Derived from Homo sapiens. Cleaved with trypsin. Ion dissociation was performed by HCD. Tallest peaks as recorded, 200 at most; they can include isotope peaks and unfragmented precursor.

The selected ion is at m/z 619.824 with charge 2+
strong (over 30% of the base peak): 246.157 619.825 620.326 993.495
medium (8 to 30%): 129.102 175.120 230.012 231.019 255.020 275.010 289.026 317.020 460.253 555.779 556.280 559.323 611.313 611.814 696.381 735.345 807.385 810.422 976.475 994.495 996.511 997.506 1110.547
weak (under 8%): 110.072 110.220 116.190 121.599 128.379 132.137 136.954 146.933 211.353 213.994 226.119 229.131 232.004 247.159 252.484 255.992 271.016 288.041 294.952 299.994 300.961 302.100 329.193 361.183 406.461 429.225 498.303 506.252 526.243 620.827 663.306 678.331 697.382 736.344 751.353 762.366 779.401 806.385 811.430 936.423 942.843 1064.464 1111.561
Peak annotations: y1 = 175.12; y2 = 246.16; y3 = 361.18; y4 = 460.25; y5 = 559.32; y6 = 696.38; y7 = 810.42; y8 = 996.51; y9 = 1110.55; y9++ = 555.78; b3 = 429.23; b6 = 779.40; b8 = 993.50; y2-NH3 = 229.13; b2-NH3 = 226.12; b4-NH3 = 526.24; b5-NH3 = 663.31; b6-NH3 = 762.37; b8-NH3 = 976.48; precursor-NH3++ = 611.31; precursor++ = 619.83; immonium H = 110.07; y2 13C = 247.16; y9++ 13C = 556.28; precursor-NH3++ 13C = 611.81; precursor++ 13C = 620.33; precursor++ 13C2 = 620.83; y6 13C = 697.38; y7 13C = 811.43; b8 13C = 994.50; y8 13C = 997.51
Peptide candidates:
1. KNWNHVVDAR - 0.99
Backbone bonds with an ion: 9 of 9
Species: Homo sapiens
Stretches of unproven order: none